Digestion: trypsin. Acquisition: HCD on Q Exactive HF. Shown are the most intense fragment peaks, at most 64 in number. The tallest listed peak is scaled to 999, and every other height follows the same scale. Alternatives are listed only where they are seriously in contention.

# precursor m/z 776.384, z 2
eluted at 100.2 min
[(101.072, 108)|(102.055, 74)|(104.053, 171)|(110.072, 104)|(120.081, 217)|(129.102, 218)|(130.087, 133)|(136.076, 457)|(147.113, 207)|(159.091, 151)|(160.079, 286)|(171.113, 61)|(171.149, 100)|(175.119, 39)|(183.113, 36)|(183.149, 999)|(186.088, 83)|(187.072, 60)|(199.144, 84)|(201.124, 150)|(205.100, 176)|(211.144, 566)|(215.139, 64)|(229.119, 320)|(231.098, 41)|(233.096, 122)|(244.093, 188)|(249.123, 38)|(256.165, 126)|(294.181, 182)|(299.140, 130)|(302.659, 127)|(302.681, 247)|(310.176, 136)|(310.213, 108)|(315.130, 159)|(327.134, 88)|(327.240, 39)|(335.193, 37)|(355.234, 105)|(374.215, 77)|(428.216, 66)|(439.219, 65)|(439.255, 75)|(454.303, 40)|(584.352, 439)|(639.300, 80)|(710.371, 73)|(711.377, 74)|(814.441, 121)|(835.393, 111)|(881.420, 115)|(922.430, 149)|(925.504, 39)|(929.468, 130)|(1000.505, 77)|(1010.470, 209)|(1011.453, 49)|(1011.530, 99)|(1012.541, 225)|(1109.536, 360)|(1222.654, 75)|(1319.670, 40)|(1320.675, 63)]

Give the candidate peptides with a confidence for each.
MTPIVEELAEEYK, 99%

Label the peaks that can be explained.
136.076: Y immonium
1109.536: y9
129.102: y1-H2O
1010.470: y8
147.113: y1
205.100: a2
104.053: M immonium
310.176: y2
130.087: y1-NH3
233.096: b2
881.420: y7
310.213: int(PIV)
639.300: y5
439.255: int(PIVE)
102.055: E immonium
439.219: y3
1320.675: y11+i
1319.670: y11

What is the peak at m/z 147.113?
m/z 147.113: y1, the last residue (K), charge 1+.

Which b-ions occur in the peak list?
b2.